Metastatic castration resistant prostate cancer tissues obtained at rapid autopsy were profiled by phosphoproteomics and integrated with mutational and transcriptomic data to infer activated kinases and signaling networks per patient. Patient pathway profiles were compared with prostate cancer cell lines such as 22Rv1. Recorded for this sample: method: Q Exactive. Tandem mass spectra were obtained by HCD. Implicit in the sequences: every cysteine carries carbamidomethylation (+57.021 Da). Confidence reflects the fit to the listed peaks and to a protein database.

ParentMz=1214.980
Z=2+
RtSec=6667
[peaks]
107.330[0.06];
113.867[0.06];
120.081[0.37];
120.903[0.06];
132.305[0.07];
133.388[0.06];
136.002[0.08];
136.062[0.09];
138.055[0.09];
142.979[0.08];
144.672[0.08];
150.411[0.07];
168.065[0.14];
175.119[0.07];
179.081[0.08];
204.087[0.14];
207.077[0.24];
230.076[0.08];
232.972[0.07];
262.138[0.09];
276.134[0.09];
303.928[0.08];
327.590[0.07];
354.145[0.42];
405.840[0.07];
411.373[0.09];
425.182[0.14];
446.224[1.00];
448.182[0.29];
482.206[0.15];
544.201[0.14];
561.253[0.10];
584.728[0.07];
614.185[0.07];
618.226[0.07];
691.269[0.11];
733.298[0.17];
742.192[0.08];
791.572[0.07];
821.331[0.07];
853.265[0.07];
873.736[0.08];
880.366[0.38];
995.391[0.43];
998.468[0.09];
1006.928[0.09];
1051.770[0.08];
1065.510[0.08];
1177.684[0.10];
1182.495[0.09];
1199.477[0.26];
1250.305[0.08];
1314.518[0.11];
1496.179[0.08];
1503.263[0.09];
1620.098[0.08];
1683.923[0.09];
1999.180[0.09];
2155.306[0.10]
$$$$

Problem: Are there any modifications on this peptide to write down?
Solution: Yes, this peptide has carbamylation on the N-terminus.

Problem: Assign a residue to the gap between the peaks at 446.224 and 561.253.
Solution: The spacing comes out at 115.029. That corresponds to aspartate (D), residue mass 115.027.

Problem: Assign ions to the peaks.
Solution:
mz,ion
262.138,y2 +DK
446.224,y4 +PS
561.253,y5 +D
733.298,y7 +GD
880.366,y8 +F
995.391,y9 +D
1199.477,y11 +GF
1314.518,y12 +D
207.077,b1 +[+43.0058]-Y
354.145,b2 +F
425.182,b3 +A
482.206,b4 +G
179.081,a1
230.076,internal GGD
276.134,internal FAG
120.081,imm(F)

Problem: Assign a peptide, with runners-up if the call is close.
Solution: [+43.0058]-YFAGGDAGDAFDGFDFGDDPSDK [99%]

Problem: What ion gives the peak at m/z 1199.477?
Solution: m/z 1199.477 is assigned as y11, that is, the last 11 residues (GFDFGDDPSDK), charge 1+.

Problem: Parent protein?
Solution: Fibrinogen gamma chain (FGG, P02679), residues 306 to 328.

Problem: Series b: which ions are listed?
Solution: b1, b2, b3 and b4.